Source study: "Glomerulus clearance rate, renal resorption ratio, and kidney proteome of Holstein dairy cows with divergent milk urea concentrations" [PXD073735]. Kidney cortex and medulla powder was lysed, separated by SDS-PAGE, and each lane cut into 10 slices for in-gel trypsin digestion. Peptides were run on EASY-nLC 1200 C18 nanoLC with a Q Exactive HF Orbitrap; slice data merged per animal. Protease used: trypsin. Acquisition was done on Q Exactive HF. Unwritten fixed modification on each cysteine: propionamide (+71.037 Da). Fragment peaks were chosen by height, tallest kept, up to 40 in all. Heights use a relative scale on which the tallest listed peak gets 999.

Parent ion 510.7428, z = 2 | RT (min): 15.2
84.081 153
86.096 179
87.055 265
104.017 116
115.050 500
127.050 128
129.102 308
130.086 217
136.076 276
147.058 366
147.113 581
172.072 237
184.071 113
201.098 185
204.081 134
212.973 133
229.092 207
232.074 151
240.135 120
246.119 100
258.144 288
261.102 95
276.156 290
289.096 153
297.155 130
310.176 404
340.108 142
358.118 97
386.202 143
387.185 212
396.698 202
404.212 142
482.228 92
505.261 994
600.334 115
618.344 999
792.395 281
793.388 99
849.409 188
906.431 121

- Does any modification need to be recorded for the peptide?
  None.

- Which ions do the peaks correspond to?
  84.081 immonium K-NH3
86.096 immonium L/I
87.055 a2
115.050 b2
129.102 y1-H2O
130.086 y1-NH3
147.113 y1
172.072 b3
201.098 a4
204.081 internal-GC-CO
229.092 b4
232.074 internal-GC
258.144 y2-H2O
276.156 y2
289.096 internal-GGC
386.202 y3-H2O
387.185 y3-NH3
396.698 y6(2+)
404.212 y3
482.228 y9(2+)
505.261 y4
600.334 y5-H2O
618.344 y5
792.395 y6
849.409 y7
906.431 y8

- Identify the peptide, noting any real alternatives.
  GGGGCLTQEK, confident, 99%

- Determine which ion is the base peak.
  m/z 618.344: y5, the last 5 residues (LTQEK), charge 1+.